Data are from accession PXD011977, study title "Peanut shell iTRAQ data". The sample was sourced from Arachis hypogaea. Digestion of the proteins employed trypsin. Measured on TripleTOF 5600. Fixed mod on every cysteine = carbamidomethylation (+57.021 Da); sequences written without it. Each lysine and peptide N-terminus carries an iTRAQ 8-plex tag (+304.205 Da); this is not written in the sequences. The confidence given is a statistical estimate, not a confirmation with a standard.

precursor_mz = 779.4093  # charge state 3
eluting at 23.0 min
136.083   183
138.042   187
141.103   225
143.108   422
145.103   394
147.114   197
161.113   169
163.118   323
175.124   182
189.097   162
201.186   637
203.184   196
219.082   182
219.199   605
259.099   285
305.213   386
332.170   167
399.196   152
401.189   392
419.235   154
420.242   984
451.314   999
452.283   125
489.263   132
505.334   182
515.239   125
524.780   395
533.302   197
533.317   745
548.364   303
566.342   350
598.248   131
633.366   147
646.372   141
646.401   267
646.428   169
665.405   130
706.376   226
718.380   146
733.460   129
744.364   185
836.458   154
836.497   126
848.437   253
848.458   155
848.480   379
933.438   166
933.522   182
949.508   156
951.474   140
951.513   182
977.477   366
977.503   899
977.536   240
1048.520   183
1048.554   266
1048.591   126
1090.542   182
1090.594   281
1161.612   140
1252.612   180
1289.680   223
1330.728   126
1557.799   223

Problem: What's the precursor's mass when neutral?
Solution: It comes to 2335.206 Da, via (m/z − 1.00728) × 3.

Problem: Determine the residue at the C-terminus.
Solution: Lysine (K).

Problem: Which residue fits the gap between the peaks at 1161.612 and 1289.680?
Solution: Subtraction gives 128.068, which matches the residue mass of glutamine (Q) (128.059).

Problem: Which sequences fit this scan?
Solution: DILSDELAQPNGNVDK 98%

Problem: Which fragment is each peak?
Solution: y1 at 451.31 | y2 at 566.34 | y3 at 665.41 | y5 at 836.46 | b1 at 420.24 | b2 at 533.32 | b3 at 646.40 | b5 at 848.46 | b6 at 977.50 | b7 at 1090.59 | b8 at 1161.61 | b9 at 1289.68 | b12 at 1557.80 | a2 at 505.33 | a6 at 949.51 | cleaved tag at 305.21

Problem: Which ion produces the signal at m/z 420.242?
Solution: The peak at m/z 420.242 is b1: the first residue (D), charge 1+.

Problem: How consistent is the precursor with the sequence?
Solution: The error is -18.0 ppm relative to the theoretical m/z of 779.4233.